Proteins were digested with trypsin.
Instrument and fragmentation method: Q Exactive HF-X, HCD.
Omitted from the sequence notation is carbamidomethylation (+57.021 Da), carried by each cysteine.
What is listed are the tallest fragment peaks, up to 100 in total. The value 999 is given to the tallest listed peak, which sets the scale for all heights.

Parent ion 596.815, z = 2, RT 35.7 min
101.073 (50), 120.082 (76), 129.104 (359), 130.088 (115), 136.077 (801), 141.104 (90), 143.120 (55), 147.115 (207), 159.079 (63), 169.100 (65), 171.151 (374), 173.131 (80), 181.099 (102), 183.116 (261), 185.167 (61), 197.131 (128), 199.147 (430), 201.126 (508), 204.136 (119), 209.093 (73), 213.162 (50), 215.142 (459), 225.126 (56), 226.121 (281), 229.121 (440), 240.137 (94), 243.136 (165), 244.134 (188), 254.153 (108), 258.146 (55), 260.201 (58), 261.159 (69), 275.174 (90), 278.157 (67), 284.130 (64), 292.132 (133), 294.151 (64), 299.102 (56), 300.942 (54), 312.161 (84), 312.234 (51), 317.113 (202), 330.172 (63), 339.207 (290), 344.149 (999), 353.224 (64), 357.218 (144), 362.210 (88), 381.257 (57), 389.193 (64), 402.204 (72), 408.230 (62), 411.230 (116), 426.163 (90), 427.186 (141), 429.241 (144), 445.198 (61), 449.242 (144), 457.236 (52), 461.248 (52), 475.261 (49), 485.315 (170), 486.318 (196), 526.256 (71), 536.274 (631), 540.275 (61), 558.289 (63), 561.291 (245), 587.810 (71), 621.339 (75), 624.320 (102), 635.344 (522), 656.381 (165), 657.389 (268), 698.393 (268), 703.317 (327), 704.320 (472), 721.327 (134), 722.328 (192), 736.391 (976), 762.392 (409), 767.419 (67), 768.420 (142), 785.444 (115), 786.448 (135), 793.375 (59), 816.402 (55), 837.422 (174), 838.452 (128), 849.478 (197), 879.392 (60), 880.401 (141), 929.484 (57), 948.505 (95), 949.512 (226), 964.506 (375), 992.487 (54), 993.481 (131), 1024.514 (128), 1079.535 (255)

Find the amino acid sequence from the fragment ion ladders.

The precursor sits at m/z 596.815 with charge 2+, so the neutral mass is 1191.615 Da.

Reading from the C-terminal end, the y series starts at water plus a proton (19.018):
y1 147.115: +128.097 = K
y2 204.136: +57.021 = G
y3 275.174: +71.038 = A
y4 362.210: +87.036 = S
y5 449.242: +87.032 = S
y6 536.274: +87.032 = S
y7 635.344: +99.070 = V
y8 736.391: +101.047 = T
y9 849.478: +113.087 = L/I
y10 964.506: +115.028 = D
y11 1079.535: +115.029 = D
The whole peptide (MH+) lies 113.09 above the last y ion, matching L/I

b series (read from the N-terminus; start 1.007, a proton):
b2 229.121: +228.114 = possibly D + L/I, or E + V (order not shown)
b3 344.149: +115.028 = D
b4 457.236: +113.087 = L/I
b5 558.289: +101.053 = T

Answer: the peptide is LDDLTVSSSAGK, with calculated mass 1191.598 Da. Note that the steps do not separate L from I.

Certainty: confident, 99%
Fragment assignments: y1 = 147.115; y2 = 204.136; y3 = 275.174; y4 = 362.210; y5 = 449.242; y6 = 536.274; y7 = 635.344; y8 = 736.391; y9 = 849.478; y10 = 964.506; y11 = 1079.535; y11++ = 540.275; b2 = 229.121; b3 = 344.149; b4 = 457.236; b5 = 558.289; y1-H2O = 129.104; y1-NH3 = 130.088; y3-NH3 = 258.146; a2 = 201.126; a4 = 429.241; prec-H2O++ = 587.810; int(DLT-H2O) = 312.161; int(DLT) = 330.172; int(DDLT) = 445.198